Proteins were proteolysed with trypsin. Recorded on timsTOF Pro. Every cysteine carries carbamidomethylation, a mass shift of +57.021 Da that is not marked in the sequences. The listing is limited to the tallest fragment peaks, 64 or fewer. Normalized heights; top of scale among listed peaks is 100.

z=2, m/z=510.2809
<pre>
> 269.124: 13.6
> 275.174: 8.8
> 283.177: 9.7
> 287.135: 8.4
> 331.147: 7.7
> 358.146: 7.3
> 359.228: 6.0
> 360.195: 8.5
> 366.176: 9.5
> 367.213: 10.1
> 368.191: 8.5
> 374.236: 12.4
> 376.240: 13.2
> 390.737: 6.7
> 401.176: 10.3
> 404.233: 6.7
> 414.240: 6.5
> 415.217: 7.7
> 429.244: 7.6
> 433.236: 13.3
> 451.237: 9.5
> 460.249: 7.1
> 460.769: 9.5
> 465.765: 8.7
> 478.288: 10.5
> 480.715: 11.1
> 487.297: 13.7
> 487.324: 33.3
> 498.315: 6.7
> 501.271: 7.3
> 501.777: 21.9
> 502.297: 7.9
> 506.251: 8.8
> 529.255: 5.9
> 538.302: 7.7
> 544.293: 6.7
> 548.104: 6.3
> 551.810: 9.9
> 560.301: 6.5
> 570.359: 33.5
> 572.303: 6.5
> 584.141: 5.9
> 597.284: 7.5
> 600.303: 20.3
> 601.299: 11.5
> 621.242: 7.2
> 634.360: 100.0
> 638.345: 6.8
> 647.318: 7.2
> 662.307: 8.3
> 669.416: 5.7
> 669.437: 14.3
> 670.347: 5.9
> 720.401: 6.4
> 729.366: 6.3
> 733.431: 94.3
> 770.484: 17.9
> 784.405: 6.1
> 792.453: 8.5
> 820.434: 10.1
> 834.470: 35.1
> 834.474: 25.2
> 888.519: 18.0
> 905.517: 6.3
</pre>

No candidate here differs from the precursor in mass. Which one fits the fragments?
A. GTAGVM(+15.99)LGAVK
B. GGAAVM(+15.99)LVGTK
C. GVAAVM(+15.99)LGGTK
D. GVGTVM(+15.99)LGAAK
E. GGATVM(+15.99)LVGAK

Best fit: E
The matched b and y ions number 6 for A, 2 for B, 0 for C, 1 for D and 9 for E.

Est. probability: 0.99
Peak annotations: 634.360 is y6; 733.431 is y7; 570.359 is y6-CH4SO; 487.324 is y5; 834.474 is y8; 501.777 is prec-NH3++; 269.124 is b4-H2O; 374.236 is y4; 367.213 is y7++; 275.174 is y3; 360.195 is int(VM(+15.99)L); 368.191 is b5-H2O; 287.135 is b4; 501.271 is prec-H2O++; 905.517 is y9; 784.405 is b9-H2O